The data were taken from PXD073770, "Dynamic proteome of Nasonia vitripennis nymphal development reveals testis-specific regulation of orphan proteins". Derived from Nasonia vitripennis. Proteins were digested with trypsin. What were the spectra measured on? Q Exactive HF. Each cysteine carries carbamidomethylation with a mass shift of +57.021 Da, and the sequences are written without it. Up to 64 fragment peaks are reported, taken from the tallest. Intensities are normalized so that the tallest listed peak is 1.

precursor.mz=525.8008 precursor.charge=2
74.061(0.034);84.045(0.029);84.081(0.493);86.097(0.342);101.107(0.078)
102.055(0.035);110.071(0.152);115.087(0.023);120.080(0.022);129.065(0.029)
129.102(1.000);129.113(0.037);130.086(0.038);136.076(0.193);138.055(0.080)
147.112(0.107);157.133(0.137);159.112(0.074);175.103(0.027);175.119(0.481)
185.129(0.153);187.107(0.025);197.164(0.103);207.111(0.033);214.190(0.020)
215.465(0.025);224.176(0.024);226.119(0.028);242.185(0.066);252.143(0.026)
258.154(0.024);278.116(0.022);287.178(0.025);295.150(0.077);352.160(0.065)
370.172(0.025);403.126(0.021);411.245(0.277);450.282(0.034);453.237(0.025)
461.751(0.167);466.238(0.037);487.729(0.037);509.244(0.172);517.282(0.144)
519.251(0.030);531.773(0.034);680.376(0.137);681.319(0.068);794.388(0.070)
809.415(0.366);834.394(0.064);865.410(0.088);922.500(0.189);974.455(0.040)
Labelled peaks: 147.11 (y1 +K) | 450.28 (y3 +FR) | 680.38 (y5 +TE) | 809.42 (y6 +E) | 922.50 (y7 +I) | 461.75 (y7^2) | 242.19 (b2 +KI) | 129.10 (y1-H2O) | 130.09 (y1-NH3) | 453.24 (y7-NH3^2) | 224.18 (b2-H2O) | 101.11 (a1) | 214.19 (a2) | 517.28 (parent-NH3^2) | 74.06 (imm T) | 84.05 (imm E-H2O) | 84.08 (imm K-NH3) | 86.10 (imm L/I) | 102.06 (imm E) | 120.08 (imm F) | 129.11 (imm R)
Peptide: KIETEFRK
Assignment confidence: 0.99
Modifications: none; Elemental formula: C47H79N13O14; Error: +0.1 ppm; Explained intensity: 55%; Bond coverage: 5 of 7; Source protein: Mesencephalic astrocyte-derived neurotrophic factor homolog (A0A7M7GE03); Location: 50-57; Organism: Nasonia vitripennis; Neutral mass: 1049.587 Da; Residues whose order the peaks leave open: T4-E5, F6-R7